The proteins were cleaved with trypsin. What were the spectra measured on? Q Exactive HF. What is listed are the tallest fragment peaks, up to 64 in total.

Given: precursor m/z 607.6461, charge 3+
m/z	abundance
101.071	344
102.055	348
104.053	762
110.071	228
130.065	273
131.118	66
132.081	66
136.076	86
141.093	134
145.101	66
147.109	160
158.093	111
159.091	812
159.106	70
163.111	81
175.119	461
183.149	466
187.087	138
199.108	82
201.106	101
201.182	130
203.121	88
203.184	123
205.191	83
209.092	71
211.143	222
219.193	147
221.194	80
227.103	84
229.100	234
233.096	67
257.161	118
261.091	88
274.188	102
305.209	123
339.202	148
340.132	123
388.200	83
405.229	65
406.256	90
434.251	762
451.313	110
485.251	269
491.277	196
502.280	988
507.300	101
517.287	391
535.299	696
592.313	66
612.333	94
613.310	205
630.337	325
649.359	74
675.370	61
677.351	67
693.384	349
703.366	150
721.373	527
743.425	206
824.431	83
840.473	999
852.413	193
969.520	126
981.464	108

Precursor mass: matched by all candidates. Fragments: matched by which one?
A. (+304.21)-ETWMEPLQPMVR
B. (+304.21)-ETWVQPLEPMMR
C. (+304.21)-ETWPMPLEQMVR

A
b and y ions matched: 14 for A, 4 for B and 7 for C.

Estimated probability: 0.99
Peak assignments:
840.47 y7
502.28 y4
159.09 W immonium
104.05 M immonium
434.25 b1
535.30 b2
721.37 b3
183.15 int PL-CO
175.12 y1
517.29 b2-H2O
693.38 a3
102.06 E immonium
101.07 Q immonium
630.34 y5
485.25 y4-NH3
229.10 int PM
211.14 int PL
743.43 y6
613.31 y5-NH3
852.41 b4
703.37 b3-H2O
339.20 int PLQ
969.52 y8
257.16 y2-NH3
158.09 y1-NH3
981.46 b5
274.19 y2
507.30 a2
201.11 int PM-CO
406.26 a1
261.09 int ME
203.12 y3^2+
227.10 int EP
388.20 y3-NH3
824.43 a4
199.11 int EP-CO
209.09 int EP-H2O
233.10 int ME-CO
405.23 y3